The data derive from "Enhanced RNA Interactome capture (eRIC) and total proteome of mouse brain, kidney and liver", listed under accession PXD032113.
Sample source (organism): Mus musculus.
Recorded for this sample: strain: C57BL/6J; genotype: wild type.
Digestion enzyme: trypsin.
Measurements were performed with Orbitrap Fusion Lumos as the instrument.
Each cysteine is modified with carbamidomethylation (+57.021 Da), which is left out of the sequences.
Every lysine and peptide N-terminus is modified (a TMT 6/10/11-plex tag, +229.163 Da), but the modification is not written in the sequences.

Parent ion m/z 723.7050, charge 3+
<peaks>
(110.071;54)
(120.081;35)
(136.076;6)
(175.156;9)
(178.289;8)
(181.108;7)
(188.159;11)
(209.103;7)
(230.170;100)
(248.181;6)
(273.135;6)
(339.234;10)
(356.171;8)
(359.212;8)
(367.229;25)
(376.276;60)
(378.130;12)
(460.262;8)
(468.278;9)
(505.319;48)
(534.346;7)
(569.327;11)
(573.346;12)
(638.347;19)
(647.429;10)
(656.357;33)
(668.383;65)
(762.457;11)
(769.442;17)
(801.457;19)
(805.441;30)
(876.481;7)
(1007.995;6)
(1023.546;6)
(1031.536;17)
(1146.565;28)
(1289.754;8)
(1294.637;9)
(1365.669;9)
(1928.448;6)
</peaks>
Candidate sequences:
* HTTSIFDDFAHYEK, 0.99
Calculated mass: 2168.0944 Da
Mass error: -0.6 ppm
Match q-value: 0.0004
Protein match: YTH domain-containing family protein 3 (Ythdf3, Q8BYK6)
Protein positions: 555-568
Taxon: Mus musculus
Measured neutral mass: 2168.093 Da
Order not fixed by the main ion series: F6-D7
Ion assignments: Imm-H (110.07) | Imm-F (120.08) | Imm-Y (136.08) | internal AH-CO (181.11) | internal AH (209.10) | whole tag (230.17) | a1 (339.23) | internal FAH (356.17) | b1 (367.23) | y1 (376.28) | internal FDD (378.13) | b2 (468.28) | y2 (505.32) | b3 (569.33) | b4-H2O (638.35) | b4 (656.36) | y3 (668.38) | b5 (769.44) | y4 (805.44) | y5 (876.48) | y6 (1023.55) | b7 (1031.54) | b8 (1146.57)